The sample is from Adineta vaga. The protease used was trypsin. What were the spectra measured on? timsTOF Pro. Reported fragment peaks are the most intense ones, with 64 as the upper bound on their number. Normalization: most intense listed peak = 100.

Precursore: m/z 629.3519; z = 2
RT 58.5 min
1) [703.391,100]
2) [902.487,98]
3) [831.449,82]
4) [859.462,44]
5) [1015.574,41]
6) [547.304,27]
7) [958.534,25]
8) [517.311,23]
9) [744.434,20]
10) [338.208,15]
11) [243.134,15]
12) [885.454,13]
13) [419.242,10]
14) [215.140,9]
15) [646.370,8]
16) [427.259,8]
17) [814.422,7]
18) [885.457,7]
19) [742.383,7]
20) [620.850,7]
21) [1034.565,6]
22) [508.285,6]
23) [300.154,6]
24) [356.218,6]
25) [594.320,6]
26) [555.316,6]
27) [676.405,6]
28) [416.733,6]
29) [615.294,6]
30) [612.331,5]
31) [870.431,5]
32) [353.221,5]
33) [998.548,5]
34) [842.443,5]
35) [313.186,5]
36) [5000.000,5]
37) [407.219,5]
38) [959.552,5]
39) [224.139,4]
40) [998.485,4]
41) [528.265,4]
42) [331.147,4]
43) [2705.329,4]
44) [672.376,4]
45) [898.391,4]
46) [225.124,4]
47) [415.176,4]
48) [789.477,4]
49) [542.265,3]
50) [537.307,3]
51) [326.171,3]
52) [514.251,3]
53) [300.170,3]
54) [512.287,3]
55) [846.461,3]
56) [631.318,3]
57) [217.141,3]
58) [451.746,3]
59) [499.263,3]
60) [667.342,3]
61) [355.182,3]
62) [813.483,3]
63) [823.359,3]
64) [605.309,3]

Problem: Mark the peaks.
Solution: 419.24 (y3 +MIR), 547.30 (y4 +Q), 646.37 (y5 +V), 703.39 (y6 +G), 831.45 (y7 +Q), 902.49 (y8 +A), 451.75 (y8^2+), 1015.57 (y9 +L), 508.29 (y9^2+), 243.13 (b2 +EL), 356.22 (b3 +L), 427.26 (b4 +A), 555.32 (b5 +Q), 612.33 (b6 +G), 814.42 (y7-NH3), 885.46 (y8-NH3), 998.55 (y9-NH3), 225.12 (b2-H2O), 338.21 (b3-H2O), 537.31 (b5-H2O), 594.32 (b6-H2O), 215.14 (a2), 313.19 (int LAQ)

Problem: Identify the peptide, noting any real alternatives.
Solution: ELLAQGVQMIR (99%)

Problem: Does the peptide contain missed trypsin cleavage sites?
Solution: None present.

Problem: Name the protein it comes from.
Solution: Eukaryotic translation initiation factor 3 subunit C (BJG266_LOCUS44057, A0A815UQH6, Adineta steineri), residues 630 to 640; the same sequence is also encoded elsewhere (other genes: 3).

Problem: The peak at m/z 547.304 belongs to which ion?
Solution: The ion y4 gives the peak at m/z 547.304; it corresponds to the last 4 residues (QMIR), charge 1+.